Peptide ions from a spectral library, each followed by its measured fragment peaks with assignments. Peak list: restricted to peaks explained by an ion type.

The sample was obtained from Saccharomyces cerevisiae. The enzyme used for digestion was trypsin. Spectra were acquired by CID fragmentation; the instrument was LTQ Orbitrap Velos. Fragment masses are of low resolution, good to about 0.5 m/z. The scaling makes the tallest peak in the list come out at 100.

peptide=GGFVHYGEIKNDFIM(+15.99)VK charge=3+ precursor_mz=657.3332
393.43,19 (y3)
498.18,33 (b5)
506.04,77 (y8++)
562.49,47 (y9++)
601.92,17 (b11++)
736.85,39 (y12++)
768.46,30 (y6)
805.72,100 (y13++)
847.45,90 (b8)
848.49,32 (b8 isotope)
855.29,22 (y14++)
882.59,89 (y7)
883.53,22 (y7 isotope)
960.66,48 (b9)
Match probability: 0.98

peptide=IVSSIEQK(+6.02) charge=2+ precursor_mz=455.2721
185.16,44 (a2)
213.15,36 (b2)
264.23,2 (y2-NH3)
281.24,4 (y2)
523.39,3 (y4)
610.40,4 (y5)
697.46,100 (y6)
698.46,13 (y6 isotope)
Match probability: 0.99

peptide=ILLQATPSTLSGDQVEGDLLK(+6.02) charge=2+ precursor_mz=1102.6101
468.33,5 (b4)
494.36,9 (y4)
539.37,6 (b5)
551.40,10 (y5)
622.48,23 (b6-H2O)
640.47,9 (b6)
641.42,4 (b6 isotope)
779.66,5 (y7)
783.22,4 (y15++)
907.68,11 (y8 or b9-H2O)
933.18,6 (y18++)
1022.78,8 (y9)
1038.55,4 (b10)
1166.62,31 (y11)
1167.64,26 (y11 isotope)
1279.79,17 (y12)
1380.81,11 (y13)
1381.83,5 (y13 isotope)
1407.74,3 (b14-H2O)
1467.80,4 (y14)
1524.95,4 (b15)
1564.89,100 (y15)
1565.85,72 (y15 isotope)
1648.84,4 (y16-NH3)
1665.97,23 (y16)
1666.97,13 (y16 isotope)
1737.05,6 (y17)
Match probability: 0.99